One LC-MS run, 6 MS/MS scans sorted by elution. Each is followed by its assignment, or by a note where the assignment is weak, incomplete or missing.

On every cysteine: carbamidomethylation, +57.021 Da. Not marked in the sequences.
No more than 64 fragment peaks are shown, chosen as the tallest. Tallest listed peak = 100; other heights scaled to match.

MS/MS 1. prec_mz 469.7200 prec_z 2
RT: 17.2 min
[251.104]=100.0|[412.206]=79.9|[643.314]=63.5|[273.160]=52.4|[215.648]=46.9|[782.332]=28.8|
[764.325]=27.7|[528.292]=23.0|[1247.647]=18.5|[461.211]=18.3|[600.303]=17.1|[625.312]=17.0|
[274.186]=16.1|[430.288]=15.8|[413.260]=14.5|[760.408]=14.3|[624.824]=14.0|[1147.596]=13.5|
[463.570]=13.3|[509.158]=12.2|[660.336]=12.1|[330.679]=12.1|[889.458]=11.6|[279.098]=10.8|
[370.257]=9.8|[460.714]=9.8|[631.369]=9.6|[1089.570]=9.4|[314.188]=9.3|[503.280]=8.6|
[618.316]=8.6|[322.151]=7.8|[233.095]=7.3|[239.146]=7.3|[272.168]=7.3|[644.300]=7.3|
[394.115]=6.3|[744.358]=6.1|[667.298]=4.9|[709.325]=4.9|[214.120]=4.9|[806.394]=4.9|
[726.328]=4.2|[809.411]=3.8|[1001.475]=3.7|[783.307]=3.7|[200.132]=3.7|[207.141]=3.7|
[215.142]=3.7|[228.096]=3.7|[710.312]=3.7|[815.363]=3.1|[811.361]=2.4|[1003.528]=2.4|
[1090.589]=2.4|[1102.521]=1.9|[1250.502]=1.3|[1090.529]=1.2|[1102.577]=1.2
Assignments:
a2: 251.104
y4^2+: 273.160
b2: 279.098
y2-NH3: 314.188
y5^2+: 330.679
y6^2+: 412.206
y3-NH3: 413.260
y3: 430.288
parent-H2O^2+: 460.714
parent-NH3^2+: 461.211
b4: 509.158
y4-NH3: 528.292
y5-NH3: 643.314
y5: 660.336
b6: 764.325
y6-NH3: 806.394
Top candidate: DYDDVRR, probability 0.75
Observed mass: 937.425 Da

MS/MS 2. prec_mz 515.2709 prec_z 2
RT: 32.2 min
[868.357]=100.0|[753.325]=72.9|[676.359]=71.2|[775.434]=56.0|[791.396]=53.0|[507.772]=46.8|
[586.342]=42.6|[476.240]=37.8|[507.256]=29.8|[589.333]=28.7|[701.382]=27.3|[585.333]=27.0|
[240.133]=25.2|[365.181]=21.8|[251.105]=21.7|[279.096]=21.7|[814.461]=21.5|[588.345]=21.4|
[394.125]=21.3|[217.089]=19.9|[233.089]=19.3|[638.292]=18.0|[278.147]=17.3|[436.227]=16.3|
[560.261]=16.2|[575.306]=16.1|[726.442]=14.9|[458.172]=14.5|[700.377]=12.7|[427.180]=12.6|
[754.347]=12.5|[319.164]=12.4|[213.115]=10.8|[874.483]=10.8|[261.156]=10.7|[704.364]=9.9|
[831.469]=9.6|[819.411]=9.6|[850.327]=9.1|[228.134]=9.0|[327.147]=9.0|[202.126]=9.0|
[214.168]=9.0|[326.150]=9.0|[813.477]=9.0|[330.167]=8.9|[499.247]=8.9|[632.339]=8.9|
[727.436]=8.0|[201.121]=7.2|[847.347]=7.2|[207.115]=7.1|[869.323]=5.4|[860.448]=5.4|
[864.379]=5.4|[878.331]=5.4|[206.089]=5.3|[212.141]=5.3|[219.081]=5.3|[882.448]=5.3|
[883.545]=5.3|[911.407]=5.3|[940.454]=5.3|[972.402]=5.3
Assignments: none
Top candidate: none found
Observed mass: 1028.527 Da

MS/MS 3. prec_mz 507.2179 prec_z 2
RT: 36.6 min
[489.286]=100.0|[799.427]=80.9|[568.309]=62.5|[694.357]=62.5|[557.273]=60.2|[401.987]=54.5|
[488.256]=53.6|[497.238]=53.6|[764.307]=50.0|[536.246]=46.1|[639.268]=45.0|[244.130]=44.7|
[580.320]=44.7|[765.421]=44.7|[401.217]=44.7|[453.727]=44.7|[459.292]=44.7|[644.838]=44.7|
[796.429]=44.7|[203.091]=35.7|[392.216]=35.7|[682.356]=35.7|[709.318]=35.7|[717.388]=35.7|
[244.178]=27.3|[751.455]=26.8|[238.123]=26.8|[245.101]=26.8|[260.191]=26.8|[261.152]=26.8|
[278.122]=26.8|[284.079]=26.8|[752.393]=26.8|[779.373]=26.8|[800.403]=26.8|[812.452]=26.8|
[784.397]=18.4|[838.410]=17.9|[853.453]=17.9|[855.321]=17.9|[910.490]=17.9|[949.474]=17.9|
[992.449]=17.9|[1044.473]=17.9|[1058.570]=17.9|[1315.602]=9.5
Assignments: none
Top candidate: no peptide assigned
Observed mass: 1012.421 Da

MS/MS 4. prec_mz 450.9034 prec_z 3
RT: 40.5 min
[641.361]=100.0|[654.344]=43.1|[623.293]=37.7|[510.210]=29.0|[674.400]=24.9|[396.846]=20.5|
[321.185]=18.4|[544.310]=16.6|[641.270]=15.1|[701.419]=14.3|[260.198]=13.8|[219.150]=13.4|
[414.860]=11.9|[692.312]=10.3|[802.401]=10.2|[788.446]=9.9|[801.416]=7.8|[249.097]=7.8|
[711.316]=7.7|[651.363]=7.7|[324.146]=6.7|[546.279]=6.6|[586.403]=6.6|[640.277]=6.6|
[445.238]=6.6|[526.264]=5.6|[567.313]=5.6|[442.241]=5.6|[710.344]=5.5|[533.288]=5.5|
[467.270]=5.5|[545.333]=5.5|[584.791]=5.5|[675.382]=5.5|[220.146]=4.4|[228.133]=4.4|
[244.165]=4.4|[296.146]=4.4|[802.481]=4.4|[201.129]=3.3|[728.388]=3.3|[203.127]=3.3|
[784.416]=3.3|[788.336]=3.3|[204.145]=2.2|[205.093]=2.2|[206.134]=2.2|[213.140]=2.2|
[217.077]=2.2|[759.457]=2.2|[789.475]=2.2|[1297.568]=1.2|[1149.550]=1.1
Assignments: none
Top candidate: unknown
Observed mass: 1349.688 Da

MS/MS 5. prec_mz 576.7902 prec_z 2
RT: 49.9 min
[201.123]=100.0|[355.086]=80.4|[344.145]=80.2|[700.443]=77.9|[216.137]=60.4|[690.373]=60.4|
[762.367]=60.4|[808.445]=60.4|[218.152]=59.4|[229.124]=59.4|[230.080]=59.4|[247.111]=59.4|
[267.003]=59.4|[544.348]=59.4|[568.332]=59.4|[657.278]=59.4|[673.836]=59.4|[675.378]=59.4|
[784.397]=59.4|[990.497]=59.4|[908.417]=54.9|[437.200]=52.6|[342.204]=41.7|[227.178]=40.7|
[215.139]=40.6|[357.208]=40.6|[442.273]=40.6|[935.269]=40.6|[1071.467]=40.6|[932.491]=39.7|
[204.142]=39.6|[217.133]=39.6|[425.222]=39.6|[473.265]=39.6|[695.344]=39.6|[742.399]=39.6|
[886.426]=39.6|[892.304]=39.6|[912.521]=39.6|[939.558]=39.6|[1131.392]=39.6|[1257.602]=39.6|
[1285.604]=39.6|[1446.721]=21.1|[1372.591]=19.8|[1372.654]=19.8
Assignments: none
Top candidate: unknown
Observed mass: 1151.566 Da

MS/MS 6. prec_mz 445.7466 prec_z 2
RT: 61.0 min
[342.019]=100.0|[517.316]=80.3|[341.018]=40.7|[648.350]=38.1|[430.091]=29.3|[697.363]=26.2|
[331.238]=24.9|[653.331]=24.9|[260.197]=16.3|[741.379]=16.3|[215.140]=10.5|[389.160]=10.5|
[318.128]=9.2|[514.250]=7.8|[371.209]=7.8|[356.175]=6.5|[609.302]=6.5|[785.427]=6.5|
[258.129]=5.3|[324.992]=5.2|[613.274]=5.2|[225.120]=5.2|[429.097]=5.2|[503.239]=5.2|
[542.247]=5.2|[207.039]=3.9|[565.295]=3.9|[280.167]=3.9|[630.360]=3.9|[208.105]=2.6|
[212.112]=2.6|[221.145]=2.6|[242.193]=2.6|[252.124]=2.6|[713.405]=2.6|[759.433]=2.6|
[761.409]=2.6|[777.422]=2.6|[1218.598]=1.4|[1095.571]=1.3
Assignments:
a2: 215.140
b2-H2O: 225.120
y2: 260.197
y3: 331.238
int WAL: 371.209
y4: 517.316
b4-H2O: 542.247
b5-H2O: 613.274
y5: 648.350
Top candidate: ELMWALK, probability 0.85
Formula: C42H67N9O10S; Monoisotopic mass: 889.4732 Da; Observed mass: 889.479 Da; Stretches of unproven order: E1-L2, L6-K7

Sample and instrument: Sample source (organism): Oncorhynchus mykiss. The sample: material: posterior intestinal mucosa; treatment: Yersinia ruckeri biotype 2 (A7959-11) bath exposure; time: 3 days post exposure; extract: FASP tryptic digest. The digest was prepared with trypsin. The experiment used TripleTOF 5600 as its mass spectrometer.